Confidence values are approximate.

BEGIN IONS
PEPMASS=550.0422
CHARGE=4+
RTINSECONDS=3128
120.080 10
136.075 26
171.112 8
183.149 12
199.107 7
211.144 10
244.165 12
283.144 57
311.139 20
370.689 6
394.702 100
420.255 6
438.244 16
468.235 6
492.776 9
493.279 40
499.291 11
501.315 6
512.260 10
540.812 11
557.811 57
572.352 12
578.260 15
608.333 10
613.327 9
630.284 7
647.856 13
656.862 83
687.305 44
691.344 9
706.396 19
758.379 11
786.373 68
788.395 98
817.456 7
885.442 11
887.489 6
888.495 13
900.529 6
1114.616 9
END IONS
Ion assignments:
y2 +PK: 244.165
y10: 1114.616
y10²⁺: 557.811
y11²⁺ +T: 608.333
y12²⁺ +P: 656.862
y12³⁺: 438.244
y13²⁺ +V: 706.396
b6: 630.284
b7 +G: 687.305
b8 +V: 786.373
b9 +V: 885.442
y12-H2O²⁺: 647.856
a8: 758.379
internal PT-CO: 171.112
internal PL-CO: 183.149
internal PT: 199.107
internal PL: 211.144
immonium F: 120.080
Shortlist:
#1 RSAEADGVVPTPLAHAPHFPK | 90%
Chemical formula: C99H153N29O28 | Mass error: -2.0 ppm | Bonds covered: 7 of 20

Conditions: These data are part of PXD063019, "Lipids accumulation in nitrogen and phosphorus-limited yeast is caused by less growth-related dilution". The study covers Yarrowia lipolytica and Rhodotorula toruloides. The study tests whether lipid accumulation in nitrogen- or phosphorus-limited oleaginous yeasts comes from higher lipid biosynthetic flux or from less dilution by growth, using 13C-glucose tracing and quantitative proteomics in Rhodotorula toruloides and Yarrowia lipolytica. These runs are label-free, absolute-quantification proteomics of R. toruloides lysate spiked with the UPS2 standard and fractionated by reverse-phase HPLC. Sample conditions: strain: IFO0880; material: cells; method: label-free data-dependent acquisition, Orbitrap Fusion Lumos. Proteins were digested with trypsin. Fragmentation was done with HCD.